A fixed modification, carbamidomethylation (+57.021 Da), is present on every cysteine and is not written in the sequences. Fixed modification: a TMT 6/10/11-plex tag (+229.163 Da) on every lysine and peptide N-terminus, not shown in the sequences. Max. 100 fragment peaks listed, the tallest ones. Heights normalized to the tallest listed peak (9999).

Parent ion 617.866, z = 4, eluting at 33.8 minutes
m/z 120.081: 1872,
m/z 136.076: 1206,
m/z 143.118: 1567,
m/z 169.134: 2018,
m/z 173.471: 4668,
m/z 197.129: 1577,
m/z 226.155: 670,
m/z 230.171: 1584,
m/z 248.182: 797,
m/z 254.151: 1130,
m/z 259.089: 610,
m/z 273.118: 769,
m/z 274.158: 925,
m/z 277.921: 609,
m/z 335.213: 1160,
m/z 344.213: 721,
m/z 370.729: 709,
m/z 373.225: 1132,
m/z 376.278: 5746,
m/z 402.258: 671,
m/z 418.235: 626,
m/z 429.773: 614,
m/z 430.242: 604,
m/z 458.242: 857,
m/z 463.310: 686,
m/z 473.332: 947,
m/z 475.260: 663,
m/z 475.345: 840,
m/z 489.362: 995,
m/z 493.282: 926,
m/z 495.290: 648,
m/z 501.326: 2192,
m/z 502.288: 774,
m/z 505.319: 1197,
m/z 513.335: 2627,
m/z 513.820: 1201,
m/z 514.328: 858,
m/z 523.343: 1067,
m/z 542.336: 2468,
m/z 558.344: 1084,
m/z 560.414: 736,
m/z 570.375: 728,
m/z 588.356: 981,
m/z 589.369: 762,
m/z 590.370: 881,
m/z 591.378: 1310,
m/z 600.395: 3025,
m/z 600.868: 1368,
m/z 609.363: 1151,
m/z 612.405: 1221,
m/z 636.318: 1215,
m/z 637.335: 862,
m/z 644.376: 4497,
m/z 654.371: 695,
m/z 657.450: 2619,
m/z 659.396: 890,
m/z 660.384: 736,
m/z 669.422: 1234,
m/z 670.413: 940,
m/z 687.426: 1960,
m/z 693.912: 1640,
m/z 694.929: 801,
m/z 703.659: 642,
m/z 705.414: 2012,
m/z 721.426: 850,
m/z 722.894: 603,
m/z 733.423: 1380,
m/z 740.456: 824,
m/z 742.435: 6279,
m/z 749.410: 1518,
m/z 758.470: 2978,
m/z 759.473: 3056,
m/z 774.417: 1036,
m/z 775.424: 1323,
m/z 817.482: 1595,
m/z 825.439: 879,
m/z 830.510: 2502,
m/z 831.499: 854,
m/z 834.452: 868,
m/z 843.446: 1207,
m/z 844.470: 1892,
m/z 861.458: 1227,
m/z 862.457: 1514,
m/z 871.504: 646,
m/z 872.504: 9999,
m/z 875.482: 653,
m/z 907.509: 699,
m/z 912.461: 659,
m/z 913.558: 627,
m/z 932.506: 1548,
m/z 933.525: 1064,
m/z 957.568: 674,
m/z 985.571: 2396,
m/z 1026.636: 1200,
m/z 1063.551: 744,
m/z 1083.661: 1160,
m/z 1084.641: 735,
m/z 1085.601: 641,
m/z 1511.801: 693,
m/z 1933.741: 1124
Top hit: ATVVSANIPVGFGPVAFVHK [99%]
Mods: only the fixed ones | Theoretical neutral mass: 2467.4357 Da | Explained intensity: 48% | Backbone bonds with an ion: 17 of 19 | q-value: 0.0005 | Taxon: Chlamydomonas reinhardtii | Measured neutral mass: 2467.435 Da | Residues the ladder does not order: G11-F12, P14-V15
Labelled peaks:
Imm-F	120.081
int(PV-CO)	169.134
int(PV)	197.129
intact tag	230.171
int(PVG)	254.151
int(SAN)	273.118
y1+	376.278
b2+	402.258
int(PVGFG)	458.242
a3+	473.332
y12+++	495.290
b3+	501.326
y2+	513.335
y7++	513.820
y8++	542.336
b4+	600.395
y3+	612.405
y10++	644.376
b5-H2O+	669.422
b5+	687.426
y11++	693.912
b6-H2O+	740.456
y12++	742.435
b6+	758.470
y4+	759.473
y5+	830.510
b7+	872.504
y7+	1026.636
y8+	1083.661
y19++	1084.641

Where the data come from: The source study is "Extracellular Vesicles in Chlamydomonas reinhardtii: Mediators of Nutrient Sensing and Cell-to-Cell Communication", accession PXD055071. Sampled organism(s): Chlamydomonas reinhardtii. The peptides result from digestion with trypsin. Spectra were acquired by HCD fragmentation; the instrument was Orbitrap Fusion.